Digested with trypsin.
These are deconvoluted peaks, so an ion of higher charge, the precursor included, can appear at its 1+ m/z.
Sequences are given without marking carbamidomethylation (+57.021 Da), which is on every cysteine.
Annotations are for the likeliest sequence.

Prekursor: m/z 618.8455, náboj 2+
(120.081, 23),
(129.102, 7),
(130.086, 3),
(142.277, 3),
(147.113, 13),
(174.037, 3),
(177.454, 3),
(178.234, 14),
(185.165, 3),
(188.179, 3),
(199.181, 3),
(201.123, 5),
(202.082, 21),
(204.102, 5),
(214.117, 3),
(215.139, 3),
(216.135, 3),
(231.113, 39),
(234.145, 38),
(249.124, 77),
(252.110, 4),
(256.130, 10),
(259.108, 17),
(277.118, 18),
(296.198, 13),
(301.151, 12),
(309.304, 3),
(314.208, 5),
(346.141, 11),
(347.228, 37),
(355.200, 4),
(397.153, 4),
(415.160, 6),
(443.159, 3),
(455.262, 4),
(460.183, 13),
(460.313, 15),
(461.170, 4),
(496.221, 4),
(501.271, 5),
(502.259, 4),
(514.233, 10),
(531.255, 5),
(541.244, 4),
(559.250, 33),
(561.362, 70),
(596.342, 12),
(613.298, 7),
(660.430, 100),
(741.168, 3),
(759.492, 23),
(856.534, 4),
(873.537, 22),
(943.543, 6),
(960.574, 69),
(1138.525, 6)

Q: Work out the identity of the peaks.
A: 120.081 [imm. F], 129.102 [y1-18], 130.086 [y1-17], 147.113 [y1], 201.123 [int(VT)], 202.082 [int(SN)], 214.117 [int(NV)], 215.139 [int(TI)], 216.135 [y2-18], 234.145 [y2], 249.124 [a2], 259.108 [b2-18], 277.118 [b2], 296.198 [int(VTI-18)], 301.151 [int(SNV)], 314.208 [int(VTI)], 346.141 [b3-18], 347.228 [y3], 460.183 [b4-18], 460.313 [y4], 461.170 [b4-17], 559.250 [b5-18], 561.362 [y5], 660.430 [y6], 759.492 [y7], 873.537 [y8], 943.543 [y9-17], 960.574 [y9]

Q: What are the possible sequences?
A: EFSNVVTIISK (99%)